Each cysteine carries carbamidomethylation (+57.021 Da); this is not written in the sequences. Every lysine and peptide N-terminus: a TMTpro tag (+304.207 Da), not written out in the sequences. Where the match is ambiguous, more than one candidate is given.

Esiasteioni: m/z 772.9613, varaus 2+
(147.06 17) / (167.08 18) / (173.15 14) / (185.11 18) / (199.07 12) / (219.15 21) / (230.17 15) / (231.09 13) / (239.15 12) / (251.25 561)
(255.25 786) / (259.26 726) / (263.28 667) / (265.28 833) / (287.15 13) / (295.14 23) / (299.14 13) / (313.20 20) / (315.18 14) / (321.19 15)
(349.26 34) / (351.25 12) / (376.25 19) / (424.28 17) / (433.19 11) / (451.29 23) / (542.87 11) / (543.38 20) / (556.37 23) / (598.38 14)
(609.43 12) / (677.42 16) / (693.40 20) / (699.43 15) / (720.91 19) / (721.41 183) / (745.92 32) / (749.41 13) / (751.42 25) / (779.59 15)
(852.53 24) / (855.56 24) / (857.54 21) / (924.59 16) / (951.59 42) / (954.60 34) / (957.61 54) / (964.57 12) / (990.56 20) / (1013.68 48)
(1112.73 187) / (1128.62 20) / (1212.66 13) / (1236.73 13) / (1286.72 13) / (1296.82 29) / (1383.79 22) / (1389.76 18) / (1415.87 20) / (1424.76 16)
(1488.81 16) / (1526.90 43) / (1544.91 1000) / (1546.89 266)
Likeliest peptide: IYKVPSTE (0.60)
Peak labels: y4 433.19; b7(2+) 699.43; y6 964.57; b3 1013.68; b4 1112.73; b6 1296.82; p 1544.91

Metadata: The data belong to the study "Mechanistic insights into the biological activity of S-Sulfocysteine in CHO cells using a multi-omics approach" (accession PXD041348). The sample analysed here came from Cricetulus griseus. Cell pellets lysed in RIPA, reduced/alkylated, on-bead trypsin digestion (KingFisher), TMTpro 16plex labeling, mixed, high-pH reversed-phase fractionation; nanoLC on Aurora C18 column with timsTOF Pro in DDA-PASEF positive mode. Sample conditions: run type: fraction series; strain: CHO-K1 GS; material: cells; extract: tryptic peptides, high pH reversed-phase fraction; fraction: fraction 3. The protease here was trypsin. Mass spectrometer used: timsTOF Pro.